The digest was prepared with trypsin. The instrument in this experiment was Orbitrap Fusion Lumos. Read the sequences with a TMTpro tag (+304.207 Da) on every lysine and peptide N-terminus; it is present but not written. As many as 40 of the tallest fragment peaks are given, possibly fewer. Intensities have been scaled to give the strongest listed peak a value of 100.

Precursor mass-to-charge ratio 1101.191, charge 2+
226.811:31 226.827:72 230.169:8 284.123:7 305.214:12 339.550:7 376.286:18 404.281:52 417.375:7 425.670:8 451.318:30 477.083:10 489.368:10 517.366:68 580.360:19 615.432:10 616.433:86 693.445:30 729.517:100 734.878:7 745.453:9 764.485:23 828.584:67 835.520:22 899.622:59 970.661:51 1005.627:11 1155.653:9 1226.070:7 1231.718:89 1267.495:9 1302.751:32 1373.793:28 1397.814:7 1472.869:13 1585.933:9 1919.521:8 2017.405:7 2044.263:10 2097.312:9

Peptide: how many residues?
It contains 16 residues.

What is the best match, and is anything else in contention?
{"VLVLVAAPEGIAALEK": "99%"}

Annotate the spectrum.
451.318  y1
580.360  y2
693.445  y3
764.485  y4
835.520  y5
1005.627  y7
1231.718  y9
1302.751  y10
1373.793  y11
1472.869  y12
1585.933  y13
404.281  b1
517.366  b2
616.433  b3
729.517  b4
828.584  b5
899.622  b6
970.661  b7
376.286  a1
489.368  a2
284.123  internal PEG
305.214  intact tag

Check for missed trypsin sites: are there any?
It has none.